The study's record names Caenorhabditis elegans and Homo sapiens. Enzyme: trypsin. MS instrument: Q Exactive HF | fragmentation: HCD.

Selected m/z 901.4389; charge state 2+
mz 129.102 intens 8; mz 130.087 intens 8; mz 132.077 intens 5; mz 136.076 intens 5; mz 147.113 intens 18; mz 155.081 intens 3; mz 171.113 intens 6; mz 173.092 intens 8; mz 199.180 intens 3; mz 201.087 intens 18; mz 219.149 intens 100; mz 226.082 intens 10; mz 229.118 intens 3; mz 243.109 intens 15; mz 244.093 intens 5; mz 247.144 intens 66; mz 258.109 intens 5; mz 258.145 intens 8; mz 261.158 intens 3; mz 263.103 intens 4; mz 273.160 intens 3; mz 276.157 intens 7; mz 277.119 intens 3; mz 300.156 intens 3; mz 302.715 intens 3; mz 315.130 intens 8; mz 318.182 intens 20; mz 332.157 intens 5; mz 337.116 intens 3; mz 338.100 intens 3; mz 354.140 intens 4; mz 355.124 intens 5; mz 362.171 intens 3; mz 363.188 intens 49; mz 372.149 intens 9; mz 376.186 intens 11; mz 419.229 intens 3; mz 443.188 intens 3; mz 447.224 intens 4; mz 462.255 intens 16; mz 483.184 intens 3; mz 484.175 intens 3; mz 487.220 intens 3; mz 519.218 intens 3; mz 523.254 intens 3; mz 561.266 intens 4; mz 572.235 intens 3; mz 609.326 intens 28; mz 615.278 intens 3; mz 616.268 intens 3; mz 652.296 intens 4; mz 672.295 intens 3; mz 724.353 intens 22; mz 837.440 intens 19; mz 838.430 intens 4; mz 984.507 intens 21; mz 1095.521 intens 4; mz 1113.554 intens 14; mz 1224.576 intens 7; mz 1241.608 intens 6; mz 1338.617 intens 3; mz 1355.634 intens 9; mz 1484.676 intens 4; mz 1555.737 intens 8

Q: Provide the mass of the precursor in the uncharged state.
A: It comes to 1800.863 Da, via (m/z − 1.00728) × 2.

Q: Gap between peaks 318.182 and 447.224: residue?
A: gap=129.042; residue=glutamate (E); residue mass=129.043

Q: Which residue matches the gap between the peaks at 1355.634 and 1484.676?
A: They sit 129.042 apart, and that matches glutamate (E) (residue mass 129.043).

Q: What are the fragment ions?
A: 147.113 (y1+); 276.157 (y2+); 363.188 (y3+); 462.255 (y4+); 609.326 (y5+); 724.353 (y6+); 837.440 (y7+); 984.507 (y8+); 1113.554 (y9+); 1241.608 (y10+); 1355.634 (y11+); 1484.676 (y12+); 1555.737 (y13+); 247.144 (b2+); 318.182 (b3+); 447.224 (b4+); 561.266 (b5+); 129.102 (y1-H2O+); 130.087 (y1-NH3+); 258.145 (y2-H2O+); 1224.576 (y10-NH3+); 1338.617 (y11-NH3+); 672.295 (b6-NH3+); 219.149 (a2+); 419.229 (a4+); 171.113 (internal VA); 173.092 (internal AE-CO); 201.087 (internal AE); 226.082 (internal EN-H2O); 229.118 (internal LD); 243.109 (internal NQ); 244.093 (internal EN); 258.109 (internal QE); 261.158 (internal FL); 263.103 (internal DF); 277.119 (internal EF); 300.156 (internal VAE); 315.130 (internal AEN); 354.140 (internal ENQ-H2O); 362.171 (internal DFV); 372.149 (internal ENQ); 376.186 (internal FLD); 443.188 (internal AENQ); 519.218 (internal NQEF); 523.254 (internal FLDF)

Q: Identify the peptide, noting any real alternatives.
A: FVAENQEFLDFVSEK, probability 99%

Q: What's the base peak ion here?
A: The signal at m/z 219.149 is annotated a2+: the first 2 residues (FV), charge 1+, minus CO.

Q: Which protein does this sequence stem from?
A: Histidine acid phosphatase (pho-14, O17373, Caenorhabditis elegans), residues 208 to 222.